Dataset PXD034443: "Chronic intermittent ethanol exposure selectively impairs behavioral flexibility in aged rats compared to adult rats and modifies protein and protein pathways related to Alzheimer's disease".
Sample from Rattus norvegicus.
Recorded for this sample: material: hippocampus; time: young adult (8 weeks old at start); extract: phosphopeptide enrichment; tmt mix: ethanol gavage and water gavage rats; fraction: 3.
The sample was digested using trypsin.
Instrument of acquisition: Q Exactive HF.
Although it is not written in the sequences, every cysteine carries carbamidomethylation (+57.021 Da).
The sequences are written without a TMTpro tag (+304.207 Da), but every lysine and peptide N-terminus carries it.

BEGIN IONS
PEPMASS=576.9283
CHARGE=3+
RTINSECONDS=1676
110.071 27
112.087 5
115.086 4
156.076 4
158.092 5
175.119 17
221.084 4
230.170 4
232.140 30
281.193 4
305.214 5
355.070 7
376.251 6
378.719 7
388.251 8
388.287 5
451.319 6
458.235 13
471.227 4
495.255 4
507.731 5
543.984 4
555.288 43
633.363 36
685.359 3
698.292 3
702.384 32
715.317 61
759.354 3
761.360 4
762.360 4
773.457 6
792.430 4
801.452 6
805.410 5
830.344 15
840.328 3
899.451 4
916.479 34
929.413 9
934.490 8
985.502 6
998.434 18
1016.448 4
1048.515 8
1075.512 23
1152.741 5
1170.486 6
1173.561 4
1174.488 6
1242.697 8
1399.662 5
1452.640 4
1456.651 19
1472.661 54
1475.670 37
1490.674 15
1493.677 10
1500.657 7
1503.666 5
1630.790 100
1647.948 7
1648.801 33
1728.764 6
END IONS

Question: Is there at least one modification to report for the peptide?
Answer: Yes. Modification(s): phosphorylation on S4.

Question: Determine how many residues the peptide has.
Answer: Its length is 12 residues.

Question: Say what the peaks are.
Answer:
175.119,y1
232.140,y2
458.235,y4
555.288,y5
715.317,y6
830.344,y7
929.413,y8
633.363,b3
507.731,b6 2+
1174.488,b7
158.092,y1-NH3
698.292,y6-NH3
998.434,y9-H3PO4
1170.486,y11-H3PO4
702.384,b4-H3PO4
801.452,b5-H3PO4
916.479,b6-H3PO4
1173.561,b8-H3PO4
1399.662,b10-H3PO4
1728.764,parent
112.087,imm R-NH3
305.214,tag ion

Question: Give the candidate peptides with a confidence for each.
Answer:
1. RGDS[Phospho]VDCPPEGR (99%)

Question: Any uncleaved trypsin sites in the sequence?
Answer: 1, C-terminal to R1.

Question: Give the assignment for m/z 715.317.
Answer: m/z 715.317 is labelled y6, which refers to the last 6 residues (CPPEGR), charge 1+.

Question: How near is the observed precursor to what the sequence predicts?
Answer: The theoretical m/z is 576.9280, which gives an error of +0.5 ppm.